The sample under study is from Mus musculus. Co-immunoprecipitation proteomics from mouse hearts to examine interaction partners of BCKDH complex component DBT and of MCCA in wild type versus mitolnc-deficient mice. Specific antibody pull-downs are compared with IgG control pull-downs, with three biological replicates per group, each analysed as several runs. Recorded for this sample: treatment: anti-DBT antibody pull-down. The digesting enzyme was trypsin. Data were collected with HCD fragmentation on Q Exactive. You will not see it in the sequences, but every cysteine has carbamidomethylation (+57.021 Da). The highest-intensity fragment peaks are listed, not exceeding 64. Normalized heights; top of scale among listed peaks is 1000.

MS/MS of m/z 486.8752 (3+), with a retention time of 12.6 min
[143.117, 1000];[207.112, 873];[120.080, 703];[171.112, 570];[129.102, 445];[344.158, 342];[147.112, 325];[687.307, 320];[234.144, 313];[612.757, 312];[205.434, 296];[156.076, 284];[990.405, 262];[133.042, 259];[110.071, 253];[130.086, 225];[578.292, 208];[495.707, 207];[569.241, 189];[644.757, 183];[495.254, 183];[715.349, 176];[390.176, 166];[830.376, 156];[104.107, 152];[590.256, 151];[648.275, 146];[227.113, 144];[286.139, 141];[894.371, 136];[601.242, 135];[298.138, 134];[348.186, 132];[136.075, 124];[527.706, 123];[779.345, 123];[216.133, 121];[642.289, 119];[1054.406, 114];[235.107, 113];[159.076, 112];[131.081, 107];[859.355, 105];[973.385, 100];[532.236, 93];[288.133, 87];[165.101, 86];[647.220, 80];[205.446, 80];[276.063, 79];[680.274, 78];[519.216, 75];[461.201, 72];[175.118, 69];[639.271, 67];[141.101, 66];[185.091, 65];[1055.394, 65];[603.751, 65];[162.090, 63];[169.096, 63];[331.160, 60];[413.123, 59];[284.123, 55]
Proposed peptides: {"VASFCDHM(ox)FNSK": "99%"}
Theoretical neutral mass: 1457.6068 Da
Precursor error: -2.1 ppm
Stretches of unproven order: V1-A2
Peak identities:
ion	m/z
a2	143.117
internal SF-CO	207.112
immonium F	120.080
b2	171.112
y1-H2O	129.102
y1	147.112
y2	234.144
y10-CH4SO++	612.757
y8-CH4SO	990.405
immonium C(cam)	133.042
immonium H	110.071
y1-NH3	130.086
y5-CH4SO	578.292
y8-CH4SO++	495.707
y9-CH4SO++	569.241
y10++	644.757
y4	495.254
y6-CH4SO	715.349
y6++	390.176
y7-CH4SO	830.376
y7	894.371
y9++	601.242
y3	348.186
y8++	527.706
y6	779.345
y2-H2O	216.133
y5	642.289
y8	1054.406
internal SF	235.107
internal AS	159.076
internal AS-CO	131.081
internal CD	276.063
b6	680.274
y3-NH3	331.160
internal CDH	413.123